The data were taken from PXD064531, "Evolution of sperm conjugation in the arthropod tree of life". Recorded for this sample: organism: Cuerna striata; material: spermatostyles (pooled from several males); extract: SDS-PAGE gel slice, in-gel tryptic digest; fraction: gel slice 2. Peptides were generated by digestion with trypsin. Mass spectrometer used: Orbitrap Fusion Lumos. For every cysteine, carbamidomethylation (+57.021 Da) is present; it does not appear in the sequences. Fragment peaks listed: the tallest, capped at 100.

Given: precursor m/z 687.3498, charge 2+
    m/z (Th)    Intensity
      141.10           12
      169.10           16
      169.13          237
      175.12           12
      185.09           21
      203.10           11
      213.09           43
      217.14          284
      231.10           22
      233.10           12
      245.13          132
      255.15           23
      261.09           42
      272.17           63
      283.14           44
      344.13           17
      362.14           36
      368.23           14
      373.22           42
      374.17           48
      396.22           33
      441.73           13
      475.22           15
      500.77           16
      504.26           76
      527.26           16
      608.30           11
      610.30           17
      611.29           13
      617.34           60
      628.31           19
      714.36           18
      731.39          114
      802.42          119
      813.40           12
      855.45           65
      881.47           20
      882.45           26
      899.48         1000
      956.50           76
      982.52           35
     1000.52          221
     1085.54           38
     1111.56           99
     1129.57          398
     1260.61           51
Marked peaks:
| m/z | ion |
|---|---|
| 141.10 | internal PA-CO |
| 169.10 | internal PA |
| 175.12 | y(1) |
| 203.10 | internal ET-CO |
| 213.09 | internal ET-H2O |
| 217.14 | a(2) |
| 231.10 | internal ET |
| 233.10 | internal MT |
| 245.13 | b(2) |
| 255.15 | y(2)-NH3 |
| 261.09 | internal ME |
| 272.17 | y(2) |
| 283.14 | internal PAN |
| 344.13 | internal MET-H2O |
| 362.14 | internal MET |
| 373.22 | y(3) |
| 374.17 | b(3) |
| 396.22 | internal PANL |
| 441.73 | y(8)-NH3++ |
| 475.22 | b(4) |
| 500.77 | y(9)++ |
| 504.26 | y(4) |
| 527.26 | internal PANLM |
| 617.34 | y(5) |
| 628.31 | internal PANLMT |
| 714.36 | y(6)-NH3 |
| 731.39 | y(6) |
| 802.42 | y(7) |
| 881.47 | y(8)-H2O |
| 882.45 | y(8)-NH3 |
| 899.48 | y(8) |
| 982.52 | y(9)-H2O |
| 1000.52 | y(9) |
| 1111.56 | y(10)-H2O |
| 1129.57 | y(10) |
| 1260.61 | y(11) |
Best match: LMETPANLMTPR
Reliability: 99%
PTMs: none; Chemical formula: C58H100N16O18S2; Monoisotopic mass: 1372.6843 Da; Explained intensity: 86%; Bonds covered: 11 of 11; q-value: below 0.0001